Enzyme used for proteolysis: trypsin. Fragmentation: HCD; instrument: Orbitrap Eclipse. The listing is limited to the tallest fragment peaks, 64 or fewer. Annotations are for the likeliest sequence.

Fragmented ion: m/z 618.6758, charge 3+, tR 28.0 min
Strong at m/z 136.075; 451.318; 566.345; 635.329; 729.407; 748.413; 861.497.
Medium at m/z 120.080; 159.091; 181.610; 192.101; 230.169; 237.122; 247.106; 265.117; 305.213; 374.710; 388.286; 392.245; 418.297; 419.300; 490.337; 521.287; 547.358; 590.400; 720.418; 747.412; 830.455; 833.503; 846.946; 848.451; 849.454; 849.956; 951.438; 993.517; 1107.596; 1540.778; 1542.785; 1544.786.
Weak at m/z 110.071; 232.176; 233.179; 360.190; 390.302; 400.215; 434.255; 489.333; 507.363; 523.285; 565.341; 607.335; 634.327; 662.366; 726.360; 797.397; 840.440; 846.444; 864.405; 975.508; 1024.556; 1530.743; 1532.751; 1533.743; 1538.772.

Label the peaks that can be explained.
451.32 = y1 | 566.35 = y2 | 729.41 = y3 | 830.46 = y4 | 993.52 = y5 | 392.25 = b1 | 521.29 = b2 | 635.33 = b3 | 748.41 = b4 | 861.50 = b5 | 1024.56 = b6 | 975.51 = y5-H2O | 1107.60 = b7-H2O | 607.34 = a3 | 720.42 = a4 | 833.50 = a5 | 237.12 = int YT-CO | 247.11 = int YT-H2O | 265.12 = int YT | 136.08 = imm Y | 305.21 = tag ion

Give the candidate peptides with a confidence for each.
[+304.2071]-SENLIYTYDK[+304.2071] (almost certain)